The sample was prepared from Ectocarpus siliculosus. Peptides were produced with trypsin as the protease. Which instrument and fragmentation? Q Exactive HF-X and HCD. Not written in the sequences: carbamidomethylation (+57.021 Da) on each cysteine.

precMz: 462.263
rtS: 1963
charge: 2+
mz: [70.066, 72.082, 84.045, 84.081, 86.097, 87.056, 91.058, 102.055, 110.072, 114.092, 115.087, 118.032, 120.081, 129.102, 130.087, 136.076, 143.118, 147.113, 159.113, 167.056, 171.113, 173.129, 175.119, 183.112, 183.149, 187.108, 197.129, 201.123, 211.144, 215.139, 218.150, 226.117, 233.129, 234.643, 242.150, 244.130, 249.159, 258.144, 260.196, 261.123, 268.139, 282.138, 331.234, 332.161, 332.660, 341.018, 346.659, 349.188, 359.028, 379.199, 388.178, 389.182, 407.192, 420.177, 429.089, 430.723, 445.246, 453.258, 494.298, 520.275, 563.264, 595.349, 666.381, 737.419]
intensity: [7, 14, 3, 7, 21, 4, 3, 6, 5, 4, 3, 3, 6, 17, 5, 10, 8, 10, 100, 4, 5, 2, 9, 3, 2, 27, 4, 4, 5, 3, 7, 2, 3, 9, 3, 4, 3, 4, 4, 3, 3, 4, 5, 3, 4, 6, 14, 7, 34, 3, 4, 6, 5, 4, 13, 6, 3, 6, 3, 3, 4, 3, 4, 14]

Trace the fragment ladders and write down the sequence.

Precursor (2+) at m/z 462.263: neutral mass 922.511 Da.

Start at 19.018 (water plus a proton) and follow the y series from the C-terminus:
y1 147.113: +128.095 = K
y2 218.150: +71.037 = A
y3 331.234: +113.084 = L/I
y4 494.298: +163.064 = Y
y5 595.349: +101.051 = T
y6 666.381: +71.032 = A
y7 737.419: +71.038 = A
The gap from the last y ion to the whole peptide (MH+) is 186.10, which corresponds to a gap, perhaps S + V

The b series is read from the N-terminus and starts from a proton (1.007):
b2 187.108: +186.101 = a gap, perhaps S + V
b3 258.144: +71.036 = A

These steps get as far as (186.101 Da)AATYLAK, leaving the gaps open. L = Leu or Ile.

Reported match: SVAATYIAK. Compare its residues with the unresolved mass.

SV accounts for the 186.101 gap (calc. 186.100).
Peptide mass: 922.512 Da (calculated).

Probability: 99%
Peak assignments: {"y1": 147.113, "y2": 218.150, "y3": 331.234, "y4": 494.298, "y5": 595.349, "y6": 666.381, "y7": 737.419, "b2": 187.108, "b3": 258.144, "y1-H2O": 129.102, "y1-NH3": 130.087, "y2-NH3": 201.123, "a2": 159.113, "prec-H2O^2+": 453.258, "int. VA-CO": 143.118, "int. VA": 171.113, "int. AAT-H2O": 226.117, "int. VAA": 242.150, "int. AAT": 244.130, "int. AATY": 407.192, "immonium V": 72.082, "immonium K-NH3": 84.081, "immonium L/I": 86.097, "immonium Y": 136.076}